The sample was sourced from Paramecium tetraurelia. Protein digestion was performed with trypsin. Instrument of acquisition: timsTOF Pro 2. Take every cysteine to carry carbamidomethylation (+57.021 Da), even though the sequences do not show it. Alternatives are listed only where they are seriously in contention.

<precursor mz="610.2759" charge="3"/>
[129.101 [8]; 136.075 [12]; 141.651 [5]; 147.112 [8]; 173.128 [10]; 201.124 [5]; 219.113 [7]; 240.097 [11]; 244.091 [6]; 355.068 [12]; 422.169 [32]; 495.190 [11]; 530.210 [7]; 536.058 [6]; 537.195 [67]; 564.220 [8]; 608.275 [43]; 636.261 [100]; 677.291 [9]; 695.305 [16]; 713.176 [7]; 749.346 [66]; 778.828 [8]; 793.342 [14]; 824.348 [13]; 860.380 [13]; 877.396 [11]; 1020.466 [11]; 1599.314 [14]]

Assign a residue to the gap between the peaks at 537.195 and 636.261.
The gap equals 99.066 and corresponds to valine (V), which has a residue mass of 99.068.

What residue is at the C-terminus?
K (lysine).

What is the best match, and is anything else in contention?
GADHNLSEQQLVDCDK
Estimated confidence: almost certain

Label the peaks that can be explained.
m/z 129.10: y1-H2O
m/z 147.11: y1
m/z 173.13: int(LS-CO)
m/z 201.12: int(LS)
m/z 244.09: b3
m/z 422.17: y3
m/z 495.19: b5
m/z 537.20: y4
m/z 608.28: b6
m/z 636.26: y5
m/z 677.29: b7-H2O
m/z 695.31: b7
m/z 749.35: y6
m/z 824.35: b8
m/z 860.38: y7-NH3
m/z 877.40: y7